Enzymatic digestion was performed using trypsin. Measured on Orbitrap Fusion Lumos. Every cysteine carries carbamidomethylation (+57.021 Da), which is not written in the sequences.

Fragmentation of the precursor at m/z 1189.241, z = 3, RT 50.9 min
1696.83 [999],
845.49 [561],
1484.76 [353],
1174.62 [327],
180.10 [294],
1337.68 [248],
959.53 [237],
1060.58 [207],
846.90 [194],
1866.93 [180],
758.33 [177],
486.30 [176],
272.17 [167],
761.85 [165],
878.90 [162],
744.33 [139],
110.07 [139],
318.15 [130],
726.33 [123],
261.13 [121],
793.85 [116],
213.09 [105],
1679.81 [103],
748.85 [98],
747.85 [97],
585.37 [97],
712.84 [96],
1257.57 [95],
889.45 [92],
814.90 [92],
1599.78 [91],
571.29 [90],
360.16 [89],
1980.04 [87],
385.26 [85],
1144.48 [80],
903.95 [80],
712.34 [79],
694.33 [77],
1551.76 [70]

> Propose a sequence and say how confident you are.
LM(+15.99)GM(+15.99)GIFCHELGHALGLPDFYNTNPYVTLPR
ID confidence: 99%
Runners-up: none

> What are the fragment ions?
272.17 y2, 385.26 y3, 486.30 y4, 585.37 y5, 845.49 y7, 959.53 y8, 1060.58 y9, 1174.62 y10, 1337.68 y11, 1484.76 y12, 1599.78 y13, 1696.83 y14, 1866.93 y16, 1980.04 y17, 261.13 b2, 318.15 b3, 758.33 b13^2, 793.85 b14^2, 878.90 b16^2, 1679.81 y14-NH3, 571.29 b6-CH4SO, 1257.57 b11-CH4SO, 213.09 internal PD, 360.16 internal PDF, 110.07 immonium H

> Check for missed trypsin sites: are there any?
No, none.

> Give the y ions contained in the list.
y2, y3, y4, y5, y7, y8, y9, y10, y11, y12, y13, y14, y16 and y17.

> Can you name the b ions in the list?
b2, b3, b13, b14 and b16.